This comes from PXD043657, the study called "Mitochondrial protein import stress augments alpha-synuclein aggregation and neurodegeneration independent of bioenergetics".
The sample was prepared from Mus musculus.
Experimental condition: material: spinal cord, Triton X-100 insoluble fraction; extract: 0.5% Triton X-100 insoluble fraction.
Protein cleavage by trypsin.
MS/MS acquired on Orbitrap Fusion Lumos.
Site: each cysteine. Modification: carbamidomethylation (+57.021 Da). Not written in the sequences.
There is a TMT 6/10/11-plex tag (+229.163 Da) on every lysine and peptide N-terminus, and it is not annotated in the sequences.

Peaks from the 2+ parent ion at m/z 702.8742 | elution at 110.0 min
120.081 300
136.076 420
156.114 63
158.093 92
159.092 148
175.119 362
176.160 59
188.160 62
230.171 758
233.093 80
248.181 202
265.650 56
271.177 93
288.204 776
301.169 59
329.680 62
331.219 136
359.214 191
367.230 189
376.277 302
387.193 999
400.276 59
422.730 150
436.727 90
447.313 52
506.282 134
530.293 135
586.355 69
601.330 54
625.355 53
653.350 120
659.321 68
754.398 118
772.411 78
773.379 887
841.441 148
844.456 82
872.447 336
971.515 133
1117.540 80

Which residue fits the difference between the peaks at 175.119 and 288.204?
Here the gap is 113.085, a match for leucine or isoleucine (L/I) with its residue mass of 113.084.

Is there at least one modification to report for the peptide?
None.

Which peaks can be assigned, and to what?
y1 175.12
y2 288.20
b1 359.21
b2 506.28
b3 653.35
b4 754.40
b7 1117.54
y1-NH3 158.09
y2-NH3 271.18
a1 331.22
a3 625.36
immonium F 120.08
whole tag 230.17

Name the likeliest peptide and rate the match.
EFFTFTDLR - 99%